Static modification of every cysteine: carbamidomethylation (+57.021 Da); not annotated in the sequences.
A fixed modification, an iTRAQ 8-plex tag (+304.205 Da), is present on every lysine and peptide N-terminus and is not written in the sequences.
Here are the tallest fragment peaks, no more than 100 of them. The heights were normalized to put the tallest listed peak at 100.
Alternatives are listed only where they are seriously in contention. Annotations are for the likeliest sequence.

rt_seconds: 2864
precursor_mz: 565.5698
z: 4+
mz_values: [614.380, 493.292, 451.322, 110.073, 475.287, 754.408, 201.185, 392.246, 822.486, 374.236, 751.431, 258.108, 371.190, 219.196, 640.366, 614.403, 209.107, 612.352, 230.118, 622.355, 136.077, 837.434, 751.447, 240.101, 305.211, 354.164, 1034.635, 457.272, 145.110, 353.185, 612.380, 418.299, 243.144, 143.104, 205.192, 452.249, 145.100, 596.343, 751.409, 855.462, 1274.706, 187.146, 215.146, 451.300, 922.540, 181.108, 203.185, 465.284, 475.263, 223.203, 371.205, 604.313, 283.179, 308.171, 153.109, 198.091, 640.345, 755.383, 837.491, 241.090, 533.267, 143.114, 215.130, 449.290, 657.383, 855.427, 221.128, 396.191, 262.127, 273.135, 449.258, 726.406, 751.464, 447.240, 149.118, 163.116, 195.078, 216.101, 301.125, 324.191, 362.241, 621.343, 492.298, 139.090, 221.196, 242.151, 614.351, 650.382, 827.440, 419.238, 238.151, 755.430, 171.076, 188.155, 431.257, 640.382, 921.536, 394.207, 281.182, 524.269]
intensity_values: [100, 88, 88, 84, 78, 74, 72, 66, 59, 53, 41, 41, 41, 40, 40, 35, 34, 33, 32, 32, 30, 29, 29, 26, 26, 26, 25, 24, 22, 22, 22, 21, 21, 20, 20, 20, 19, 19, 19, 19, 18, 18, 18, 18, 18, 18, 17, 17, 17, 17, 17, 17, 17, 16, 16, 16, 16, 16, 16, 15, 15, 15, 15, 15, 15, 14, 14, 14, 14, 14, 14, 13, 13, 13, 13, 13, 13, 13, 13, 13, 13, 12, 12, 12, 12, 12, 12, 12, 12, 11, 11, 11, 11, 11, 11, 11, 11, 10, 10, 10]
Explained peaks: 451.322: y1+ +K; 614.380: y2+ +Y; 751.447: y3+ +H; 822.486: y4+ +A; 921.536: y5+ +V; 1034.635: y6+ +L; 431.257: y8+++ +QE; 392.246: b1+ +S; 493.292: b2+ +T; 640.366: b3+ +F; 754.408: b4+ +N; 855.462: b5+ +T; 1274.706: y8-NH3+; 475.287: b2-H2O+; 622.355: b3-H2O+; 837.434: b5-H2O+; 612.380: a3+; 110.073: imm(H); 136.077: imm(Y)
Peptide: STFNTLQELVAHYK
Match confidence: 99%
Modifications: only the fixed ones; Molecular formula: C89[13C]14H163N25[15N]2O29; Share of listed intensity explained: 37%; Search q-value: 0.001; Protein: Tyrosine-protein kinase (HCK, A0ABI7ZNP7); Position in protein: 212-225; Taxon: Felis catus; Observed mass: 2258.250 Da; Residues the ladder does not order: Q7-E8

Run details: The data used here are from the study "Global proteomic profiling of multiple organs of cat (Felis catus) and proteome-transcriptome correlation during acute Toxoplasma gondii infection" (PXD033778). Species of origin: Felis catus. Conditions of this sample: time: 7 days post-infection. The digestion used trypsin. Instrument for these spectra: TripleTOF 5600.